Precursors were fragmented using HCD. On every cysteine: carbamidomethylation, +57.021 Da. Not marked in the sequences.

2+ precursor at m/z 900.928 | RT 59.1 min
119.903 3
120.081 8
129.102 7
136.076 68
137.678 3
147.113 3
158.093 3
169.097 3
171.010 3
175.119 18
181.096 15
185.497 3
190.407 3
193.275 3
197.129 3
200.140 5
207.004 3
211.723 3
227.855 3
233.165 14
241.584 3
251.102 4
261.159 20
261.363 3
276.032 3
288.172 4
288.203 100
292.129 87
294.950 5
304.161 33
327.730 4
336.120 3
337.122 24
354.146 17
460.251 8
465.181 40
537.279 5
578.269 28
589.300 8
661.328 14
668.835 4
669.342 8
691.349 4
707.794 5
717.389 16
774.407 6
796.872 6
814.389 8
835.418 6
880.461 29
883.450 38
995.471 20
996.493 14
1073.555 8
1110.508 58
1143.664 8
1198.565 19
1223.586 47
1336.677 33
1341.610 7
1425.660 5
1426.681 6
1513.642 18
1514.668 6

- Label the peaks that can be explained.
  175.119 is y1 +R; 288.203 is y2 +L; 460.251 is y4 +GD; 589.300 is y5 +E; 717.389 is y6 +K; 880.461 is y7 +Y; 995.471 is y8 +D; 1110.508 is y9 +D; 1223.586 is y10 +L; 1336.677 is y11 +L; 668.835 is y11++; 814.389 is y13++ +YQ; 337.122 is b2 +(+42.01)-MY; 465.181 is b3 +Q; 578.269 is b4 +L; 691.349 is b5 +L; 1341.610 is b10; 1513.642 is b12 +GD; 158.093 is y1-NH3; 292.129 is YQ internal; 136.076 is imm Y

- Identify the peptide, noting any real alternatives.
  1. (+42.01)-MYQLLDDYKEGDLR - confident

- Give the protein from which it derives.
  Spindlin-2A (SPIN2A, Q99865), residues 174 to 187; the same sequence is also encoded elsewhere (other genes: 2).